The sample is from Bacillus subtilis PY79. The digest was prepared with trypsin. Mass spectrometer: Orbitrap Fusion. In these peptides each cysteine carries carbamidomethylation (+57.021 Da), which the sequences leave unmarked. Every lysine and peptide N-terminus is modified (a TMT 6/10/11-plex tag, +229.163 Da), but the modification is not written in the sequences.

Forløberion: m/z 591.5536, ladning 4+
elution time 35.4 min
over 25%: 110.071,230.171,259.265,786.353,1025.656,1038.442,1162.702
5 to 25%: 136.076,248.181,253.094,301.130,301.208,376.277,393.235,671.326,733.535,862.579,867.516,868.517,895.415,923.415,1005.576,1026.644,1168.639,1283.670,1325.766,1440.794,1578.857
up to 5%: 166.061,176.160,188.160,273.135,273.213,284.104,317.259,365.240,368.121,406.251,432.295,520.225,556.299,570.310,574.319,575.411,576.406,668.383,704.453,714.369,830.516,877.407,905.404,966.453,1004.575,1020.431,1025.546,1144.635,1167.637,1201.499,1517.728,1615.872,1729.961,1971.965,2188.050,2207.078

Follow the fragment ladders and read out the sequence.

The precursor m/z of 591.5536 at charge 4+ translates to a neutral mass of 2362.185 Da.

y series, read from the C-terminus, starting from water plus a proton (19.018):
y1 376.277: +357.259 = K(+229.16)
y2 733.535: +357.258 = K(+229.16)
y3 862.579: +129.044 = E
y5 1162.702: +300.123 = a gap that could be H + Y, or N + W
y6 1325.766: +163.064 = Y
y7 1440.794: +115.028 = D
The whole peptide (MH+) lies 922.40 above the last y ion, matching an unassigned stretch

The b series is read from the N-terminus and starts from a proton (1.007):
b1 393.235: +392.228 = Y with the terminal +229.16
b2 556.299: +163.064 = Y
b3 671.326: +115.027 = D
b4 786.353: +115.027 = D
b5 923.415: +137.062 = H
b6 1038.442: +115.027 = D
b7 1201.499: +163.057 = Y

Partial sequence: YYDDHDY<gap 300.123>EKK.

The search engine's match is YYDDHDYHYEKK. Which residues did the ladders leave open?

The gap of 300.123 is HY, calculated 300.122.
The peptide's calculated mass is 2362.184 Da.

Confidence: 99%
Peak annotations: immonium H (110.071) | immonium Y (136.076) | cleaved tag (230.171) | int DH (253.094) | int YH-CO (273.135) | int YH (301.130) | a1 (365.240) | int DDH (368.121) | y1 (376.277) | b1 (393.235) | b2 (556.299) | b3 (671.326) | y2 (733.535) | b4 (786.353) | y3 (862.579) | a5 (895.415) | b5-H2O (905.404) | b5 (923.415) | b6-H2O (1020.431) | b6 (1038.442) | y5 (1162.702) | b7 (1201.499) | y6 (1325.766) | y7 (1440.794)